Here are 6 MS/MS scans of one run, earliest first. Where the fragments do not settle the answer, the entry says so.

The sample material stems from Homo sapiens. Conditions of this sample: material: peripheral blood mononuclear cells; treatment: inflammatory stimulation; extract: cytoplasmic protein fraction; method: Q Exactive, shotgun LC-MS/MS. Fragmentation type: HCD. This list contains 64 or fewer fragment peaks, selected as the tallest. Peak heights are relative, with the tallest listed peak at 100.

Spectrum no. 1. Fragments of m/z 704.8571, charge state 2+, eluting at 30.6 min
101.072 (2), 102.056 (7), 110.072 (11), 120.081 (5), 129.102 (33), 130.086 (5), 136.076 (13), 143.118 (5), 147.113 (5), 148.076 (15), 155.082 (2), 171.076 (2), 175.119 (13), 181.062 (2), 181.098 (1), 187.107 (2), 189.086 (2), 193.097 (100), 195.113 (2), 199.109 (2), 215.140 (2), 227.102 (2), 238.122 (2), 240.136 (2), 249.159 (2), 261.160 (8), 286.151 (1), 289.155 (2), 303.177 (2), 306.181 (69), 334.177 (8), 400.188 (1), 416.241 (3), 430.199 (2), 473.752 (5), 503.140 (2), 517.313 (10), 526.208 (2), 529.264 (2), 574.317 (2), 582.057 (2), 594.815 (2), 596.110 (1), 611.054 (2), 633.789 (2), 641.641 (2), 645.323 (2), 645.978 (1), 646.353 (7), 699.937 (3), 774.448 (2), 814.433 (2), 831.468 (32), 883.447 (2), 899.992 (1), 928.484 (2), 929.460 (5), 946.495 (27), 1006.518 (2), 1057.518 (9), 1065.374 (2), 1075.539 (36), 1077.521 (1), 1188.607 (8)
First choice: GYLEN(+0.98)GKETLQR, confident
Modified residues: deamidation on N5; Backbone bonds with an ion: 9 of 11
Labelled peaks: 101.072 (Q immonium), 102.056 (E immonium), 136.076 (Y immonium), 175.119 (y1), 193.097 (a2), 215.140 (int. TL), 286.151 (y2-NH3), 303.177 (y2), 306.181 (a3), 334.177 (b3), 416.241 (y7^2), 473.752 (y8^2), 517.313 (y4), 529.264 (y9-H2O^2), 594.815 (y10^2), 646.353 (y5), 774.448 (y6), 831.468 (y7), 928.484 (y8-H2O), 946.495 (y8), 1075.539 (y9)

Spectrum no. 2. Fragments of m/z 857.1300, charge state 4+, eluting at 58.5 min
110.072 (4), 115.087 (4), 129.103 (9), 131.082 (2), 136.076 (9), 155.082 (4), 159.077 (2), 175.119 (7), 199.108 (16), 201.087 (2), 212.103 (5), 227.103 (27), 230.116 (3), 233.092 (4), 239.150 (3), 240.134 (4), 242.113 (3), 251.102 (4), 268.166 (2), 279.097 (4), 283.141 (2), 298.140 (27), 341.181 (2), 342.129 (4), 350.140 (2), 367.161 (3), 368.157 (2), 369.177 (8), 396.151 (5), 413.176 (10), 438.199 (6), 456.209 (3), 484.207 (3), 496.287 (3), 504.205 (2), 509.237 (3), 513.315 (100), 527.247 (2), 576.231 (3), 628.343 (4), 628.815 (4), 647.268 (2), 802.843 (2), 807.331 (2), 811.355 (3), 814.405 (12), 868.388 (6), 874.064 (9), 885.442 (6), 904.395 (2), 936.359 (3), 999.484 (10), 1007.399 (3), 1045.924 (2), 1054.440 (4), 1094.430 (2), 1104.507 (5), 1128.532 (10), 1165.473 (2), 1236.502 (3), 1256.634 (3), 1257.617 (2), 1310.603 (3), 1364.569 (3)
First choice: YDPEAASAPGSGN(+0.98)PC(+57.02)HEASAAQKENAGEDPGLAR, possible / YDPEAASAPGSGNPC(+57.02)HEASAAQKENAGEDPGLAR at M+1, unlikely
Protein: Dermcidin (DCD, P81605)
Labelled peaks (top candidate): 110.072 (H immonium), 131.082 (int. AS-CO), 136.076 (Y immonium), 155.082 (int. PG), 159.077 (int. AS), 175.119 (y1), 199.108 (int. PE-CO), 201.087 (int. EA), 212.103 (int. AAS-H2O), 227.103 (int. PE), 230.116 (int. AAS), 242.113 (int. PGS), 251.102 (a2), 268.166 (int. PGL), 279.097 (b2), 298.140 (int. PEA), 342.129 (int. DPE), 369.177 (int. PEAA), 456.209 (int. PEAAS), 496.287 (y5-NH3), 513.315 (y5), 527.247 (int. PEAASA), 576.231 (b5), 628.343 (y6), 628.815 (y12^2), 647.268 (b6), 814.405 (y8), 885.442 (y9), 999.484 (y10), 1104.507 (y21^2), 1128.532 (y11), 1256.634 (y12)

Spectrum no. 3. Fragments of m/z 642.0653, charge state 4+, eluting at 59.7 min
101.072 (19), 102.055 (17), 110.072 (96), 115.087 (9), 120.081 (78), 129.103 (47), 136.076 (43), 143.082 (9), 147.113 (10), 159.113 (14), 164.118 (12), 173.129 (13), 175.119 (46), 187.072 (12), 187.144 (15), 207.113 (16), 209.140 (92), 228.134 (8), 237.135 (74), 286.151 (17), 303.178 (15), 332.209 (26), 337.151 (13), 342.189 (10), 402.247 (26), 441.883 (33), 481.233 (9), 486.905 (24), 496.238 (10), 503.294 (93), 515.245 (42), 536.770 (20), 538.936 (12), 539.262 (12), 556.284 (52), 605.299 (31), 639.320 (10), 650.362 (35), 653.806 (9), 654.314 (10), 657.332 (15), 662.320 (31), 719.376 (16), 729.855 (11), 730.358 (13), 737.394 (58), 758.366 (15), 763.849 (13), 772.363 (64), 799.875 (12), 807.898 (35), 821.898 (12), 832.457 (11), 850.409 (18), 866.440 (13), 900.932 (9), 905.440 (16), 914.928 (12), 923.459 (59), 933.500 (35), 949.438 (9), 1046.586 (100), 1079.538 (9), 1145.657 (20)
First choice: RGQVDTVC(+57.02)RHNYGVGESFTVQR, confident
Modified residues: carbamidomethylation on C8; Backbone bonds with an ion: 16 of 21
Labelled peaks: 101.072 (Q immonium), 102.055 (E immonium), 110.072 (H immonium), 120.081 (F immonium), 136.076 (Y immonium), 175.119 (y1), 187.072 (int. GE), 228.134 (int. QV), 286.151 (y2-NH3), 303.178 (y2), 342.189 (b3), 402.247 (y3), 441.883 (b11^3), 496.238 (b12^3), 503.294 (y4), 515.245 (b13^3), 536.770 (b9^2), 539.262 (b5-NH3), 556.284 (b5), 605.299 (b10^2), 639.320 (b6-H2O), 650.362 (y5), 653.806 (b11-NH3^2), 657.332 (b6), 662.320 (b11^2), 737.394 (y6), 763.849 (b13-NH3^2), 772.363 (b13^2), 821.898 (b14^2), 850.409 (b15^2), 866.440 (y7), 914.928 (b16^2), 923.459 (y8), 949.438 (b17-H2O^2)

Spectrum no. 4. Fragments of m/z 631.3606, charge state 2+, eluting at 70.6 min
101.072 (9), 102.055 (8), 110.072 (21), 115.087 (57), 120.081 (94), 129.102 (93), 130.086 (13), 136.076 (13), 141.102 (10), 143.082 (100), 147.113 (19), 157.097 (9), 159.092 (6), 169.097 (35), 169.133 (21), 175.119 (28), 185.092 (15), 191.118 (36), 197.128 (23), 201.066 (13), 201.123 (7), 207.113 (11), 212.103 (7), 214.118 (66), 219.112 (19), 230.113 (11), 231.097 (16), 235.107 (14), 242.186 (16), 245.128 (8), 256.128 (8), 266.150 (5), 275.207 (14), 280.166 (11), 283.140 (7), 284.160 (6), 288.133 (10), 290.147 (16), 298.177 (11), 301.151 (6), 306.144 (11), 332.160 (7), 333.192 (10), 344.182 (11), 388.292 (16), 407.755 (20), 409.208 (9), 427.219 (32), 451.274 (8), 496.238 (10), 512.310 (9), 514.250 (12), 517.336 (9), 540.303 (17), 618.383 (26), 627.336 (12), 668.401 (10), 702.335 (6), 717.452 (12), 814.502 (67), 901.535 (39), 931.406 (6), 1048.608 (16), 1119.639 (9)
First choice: (+43.01)-VAFSPVTELKK, confident
Modified residues: carbamylation on the N-terminus; Backbone bonds with an ion: 10 of 10; Protein: ATP-dependent 6-phosphofructokinase, liver type (PFKL, P17858)
Labelled peaks: 102.055 (E immonium), 115.087 (a1), 120.081 (F immonium), 129.102 (y1-H2O), 130.086 (y1-NH3), 143.082 (b1), 147.113 (y1), 157.097 (int. SP-CO), 169.133 (int. PV-CO), 185.092 (int. SP), 191.118 (int. AF-CO), 197.128 (int. PV), 201.123 (int. VT), 207.113 (int. FS-CO), 214.118 (b2), 219.112 (int. AF), 231.097 (int. TE), 235.107 (int. FS), 242.186 (int. LK), 266.150 (int. SPV-H2O), 275.207 (y2), 280.166 (int. PVT-H2O), 284.160 (int. SPV), 288.133 (int. AFS-H2O), 298.177 (int. PVT), 306.144 (int. AFS), 332.160 (int. FSP), 333.192 (a3), 344.182 (int. TEL), 388.292 (y3), 407.755 (y7^2), 427.219 (int. PVTE), 451.274 (y8^2), 517.336 (y4), 540.303 (int. PVTEL), 618.383 (y5), 668.401 (int. PVTELK), 717.452 (y6), 814.502 (y7), 901.535 (y8), 1048.608 (y9), 1119.639 (y10)

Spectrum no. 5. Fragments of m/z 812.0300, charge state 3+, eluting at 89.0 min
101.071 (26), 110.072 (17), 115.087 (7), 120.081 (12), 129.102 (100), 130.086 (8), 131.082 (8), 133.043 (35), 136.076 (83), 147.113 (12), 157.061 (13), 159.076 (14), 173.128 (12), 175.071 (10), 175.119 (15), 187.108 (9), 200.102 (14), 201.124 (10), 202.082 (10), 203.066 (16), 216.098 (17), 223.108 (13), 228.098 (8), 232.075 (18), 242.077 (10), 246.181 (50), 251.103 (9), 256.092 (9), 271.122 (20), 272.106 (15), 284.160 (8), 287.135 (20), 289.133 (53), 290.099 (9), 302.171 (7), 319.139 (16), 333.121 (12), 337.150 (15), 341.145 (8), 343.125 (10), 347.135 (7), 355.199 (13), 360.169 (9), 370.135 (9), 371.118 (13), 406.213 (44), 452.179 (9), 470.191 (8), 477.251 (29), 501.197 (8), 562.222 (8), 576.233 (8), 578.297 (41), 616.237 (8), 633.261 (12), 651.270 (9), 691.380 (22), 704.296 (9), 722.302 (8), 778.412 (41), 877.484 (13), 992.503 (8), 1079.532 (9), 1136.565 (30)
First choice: GGSYSQAASSDSAQGSDVSLTAC(+57.02)KV at M+1, possible / GGSYSQAASSDSAQ(+0.98)GSDVSLTAC(+57.02)KV, unlikely
Labelled peaks (top candidate): 101.071 (Q immonium), 133.043 (C(cam) immonium), 136.076 (Y immonium), 202.082 (b3), 246.181 (y2), 284.160 (int. SLT-H2O), 287.135 (int. SQA), 290.099 (int. SSD), 302.171 (int. SLT), 333.121 (int. TAC(+57.02)), 347.135 (b4-H2O), 360.169 (int. AC(+57.02)K), 406.213 (y3), 452.179 (b5), 477.251 (y4), 562.222 (b6-H2O), 578.297 (y5), 633.261 (b7-H2O), 651.270 (b7), 691.380 (y6), 704.296 (b8-H2O), 722.302 (b8), 778.412 (y7), 877.484 (y8), 992.503 (y9), 1079.532 (y10), 1136.565 (y11)

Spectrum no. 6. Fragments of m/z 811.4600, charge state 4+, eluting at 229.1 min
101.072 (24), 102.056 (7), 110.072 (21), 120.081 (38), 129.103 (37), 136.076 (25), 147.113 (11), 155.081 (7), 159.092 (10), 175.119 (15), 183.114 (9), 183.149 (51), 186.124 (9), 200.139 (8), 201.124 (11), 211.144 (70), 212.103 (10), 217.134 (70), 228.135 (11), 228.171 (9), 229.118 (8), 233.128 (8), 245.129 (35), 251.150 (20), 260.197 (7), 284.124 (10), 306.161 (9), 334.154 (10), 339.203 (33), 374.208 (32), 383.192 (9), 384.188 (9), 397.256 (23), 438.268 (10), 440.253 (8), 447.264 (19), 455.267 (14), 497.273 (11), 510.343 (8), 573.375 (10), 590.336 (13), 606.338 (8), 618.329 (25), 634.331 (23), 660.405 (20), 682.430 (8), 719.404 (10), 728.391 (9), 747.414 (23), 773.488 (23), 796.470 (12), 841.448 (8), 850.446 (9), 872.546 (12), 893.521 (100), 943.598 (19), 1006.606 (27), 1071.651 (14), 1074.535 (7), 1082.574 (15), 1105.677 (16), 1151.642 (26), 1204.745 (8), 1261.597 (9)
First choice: PFPLYPGEVLEKDITPLQVVLPNTALHLK at M+1, likely / PFPLYPGEVLEKDITPLQ(+0.98)VVLPNTALHLK, unlikely
Protein: Major vault protein (MVP, Q14764)
Labelled peaks (top candidate): 101.072 (Q immonium), 102.056 (E immonium), 110.072 (H immonium), 120.081 (F immonium), 129.103 (y1-H2O), 136.076 (Y immonium), 147.113 (y1), 155.081 (int. PG), 183.149 (int. PL-CO), 200.139 (int. QV-CO), 201.124 (int. EV-CO), 211.144 (int. PL), 212.103 (int. PN), 217.134 (a2), 228.135 (int. QV), 229.118 (int. EV), 245.129 (b2), 251.150 (int. LH), 260.197 (y2), 284.124 (int. PGE), 339.203 (int. PLQ), 374.208 (int. PLY), 383.192 (int. PGEV), 384.188 (int. PNTA), 397.256 (y3), 438.268 (int. PLQV), 440.253 (int. TPLQ), 447.264 (y8^2), 455.267 (b4), 497.273 (int. PNTAL), 510.343 (y4), 590.336 (a5), 618.329 (b5), 634.331 (int. PNTALH), 682.430 (y6), 796.470 (y7), 841.448 (b15-H2O^2), 850.446 (b15^2), 893.521 (y8), 1006.606 (y9), 1105.677 (y10), 1204.745 (y11)